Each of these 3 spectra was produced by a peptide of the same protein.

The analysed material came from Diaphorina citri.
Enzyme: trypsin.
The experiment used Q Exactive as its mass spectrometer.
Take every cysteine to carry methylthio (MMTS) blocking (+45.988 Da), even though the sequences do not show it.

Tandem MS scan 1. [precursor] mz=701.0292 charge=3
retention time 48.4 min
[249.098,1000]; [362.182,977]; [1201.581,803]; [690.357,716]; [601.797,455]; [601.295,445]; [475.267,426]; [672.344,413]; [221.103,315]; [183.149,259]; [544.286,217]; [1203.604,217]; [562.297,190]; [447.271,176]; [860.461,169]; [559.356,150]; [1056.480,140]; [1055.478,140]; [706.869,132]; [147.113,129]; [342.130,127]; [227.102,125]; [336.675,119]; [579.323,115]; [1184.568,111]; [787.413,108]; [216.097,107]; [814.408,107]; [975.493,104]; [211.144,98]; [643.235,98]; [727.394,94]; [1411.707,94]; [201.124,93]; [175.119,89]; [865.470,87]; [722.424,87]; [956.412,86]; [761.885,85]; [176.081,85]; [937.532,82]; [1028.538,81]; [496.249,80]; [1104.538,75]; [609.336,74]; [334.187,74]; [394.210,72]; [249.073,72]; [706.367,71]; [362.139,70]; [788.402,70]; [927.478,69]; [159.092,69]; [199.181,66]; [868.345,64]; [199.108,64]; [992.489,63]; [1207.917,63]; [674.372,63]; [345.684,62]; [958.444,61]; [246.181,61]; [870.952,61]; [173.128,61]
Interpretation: (-17.03)-QHLLSQPLPEDWDKNAVK
Confidence: 99%
Also possible: nothing close
Marked peaks: {"y1": 147.113, "imm(W)": 159.092, "internal LS-CO": 173.128, "internal PL-CO": 183.149, "internal PE-CO": 199.108, "internal LS": 201.124, "internal PL": 211.144, "internal SQ": 216.097, "a2": 221.103, "internal PE": 227.102, "y2": 246.181, "b2": 249.098, "a3": 334.187, "b6-H2O++": 336.675, "internal PED": 342.130, "b6++": 345.684, "b3": 362.182, "b7++": 394.210, "a4": 447.271, "b4": 475.267, "b5-H2O": 544.286, "y5": 559.356, "b5": 562.297, "y10++": 601.295, "y10++ isotope": 601.797, "internal PEDWD": 643.235, "b6-H2O": 672.344, "b6": 690.357, "y12++": 706.367, "y13-NH3++": 761.885, "b7": 787.413, "y7": 860.461, "y8": 975.493, "y9": 1104.538, "y10": 1201.581}

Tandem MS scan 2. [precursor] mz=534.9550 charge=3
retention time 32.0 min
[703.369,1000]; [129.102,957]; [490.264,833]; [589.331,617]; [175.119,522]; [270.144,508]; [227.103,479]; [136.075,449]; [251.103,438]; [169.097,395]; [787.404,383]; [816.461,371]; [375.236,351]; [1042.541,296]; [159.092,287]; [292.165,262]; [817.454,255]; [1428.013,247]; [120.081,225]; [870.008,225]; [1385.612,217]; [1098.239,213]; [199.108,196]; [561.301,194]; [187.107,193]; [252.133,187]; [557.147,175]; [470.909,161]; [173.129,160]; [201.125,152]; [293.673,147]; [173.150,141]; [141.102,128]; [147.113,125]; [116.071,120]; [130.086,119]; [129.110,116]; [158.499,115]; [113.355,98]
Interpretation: YKPATPEINVDTVR
Confidence: 99%
Also possible: nothing close
Marked peaks: {"imm(Y)": 136.075, "internal PA-CO": 141.102, "internal PA": 169.097, "internal TV-CO": 173.129, "y1": 175.119, "internal TP": 199.108, "internal TV": 201.125, "internal PE": 227.103, "internal PAT-H2O": 252.133, "internal PAT": 270.144, "b2": 292.165, "y3": 375.236, "y4": 490.264, "b5": 561.301, "y5": 589.331, "y6": 703.369, "b7": 787.404, "y7": 816.461, "y9": 1042.541}

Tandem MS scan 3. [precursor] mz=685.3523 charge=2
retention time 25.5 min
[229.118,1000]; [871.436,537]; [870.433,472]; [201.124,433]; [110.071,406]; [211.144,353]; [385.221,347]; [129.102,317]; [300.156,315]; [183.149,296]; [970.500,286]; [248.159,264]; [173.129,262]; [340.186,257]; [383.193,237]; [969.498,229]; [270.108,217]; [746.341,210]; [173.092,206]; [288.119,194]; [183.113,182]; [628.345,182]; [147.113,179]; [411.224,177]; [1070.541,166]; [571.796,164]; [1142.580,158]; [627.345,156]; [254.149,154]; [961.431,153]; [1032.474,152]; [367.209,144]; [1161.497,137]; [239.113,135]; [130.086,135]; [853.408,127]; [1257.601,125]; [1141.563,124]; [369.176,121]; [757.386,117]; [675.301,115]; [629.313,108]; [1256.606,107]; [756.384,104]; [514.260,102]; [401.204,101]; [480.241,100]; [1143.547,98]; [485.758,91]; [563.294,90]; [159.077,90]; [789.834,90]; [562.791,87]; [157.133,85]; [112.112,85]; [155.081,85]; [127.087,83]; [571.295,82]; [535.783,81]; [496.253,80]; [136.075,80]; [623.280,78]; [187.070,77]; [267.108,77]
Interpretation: IDATVNELEHTK
Confidence: 99%
Also possible: nothing close
Marked peaks: {"imm(H)": 110.071, "y1-H2O": 129.102, "y1-NH3": 130.086, "y1": 147.113, "internal AT-H2O": 155.081, "internal DA-CO": 159.077, "internal AT": 173.092, "internal DA": 187.070, "a2": 201.124, "b2": 229.118, "internal HT": 239.113, "y2": 248.159, "internal EH": 267.108, "internal DAT-H2O": 270.108, "internal DAT": 288.119, "b3": 300.156, "y3-H2O": 367.209, "b4-H2O": 383.193, "y3": 385.221, "b4": 401.204, "y4-H2O": 496.253, "y4": 514.260, "y9++": 535.783, "y10-NH3++": 562.791, "y10-NH3++ isotope": 563.294, "y10++": 571.295, "y5": 627.345, "y6": 756.384, "y7-NH3": 853.408, "y7": 870.433, "y8": 969.498, "y9": 1070.541, "y10": 1141.563, "y11": 1256.606, "y11 isotope": 1257.601}

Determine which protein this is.
protein disulfide-isomerase (LOC103513225, A0A3Q0J1G5).

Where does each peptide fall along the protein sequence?
YKPATPEINVDTVR (21-34), QHLLSQPLPEDWDKNAVK (47-64), IDATVNELEHTK (119-130).

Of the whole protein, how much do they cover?
They cover 22% of the protein, 44 of its 197 residues.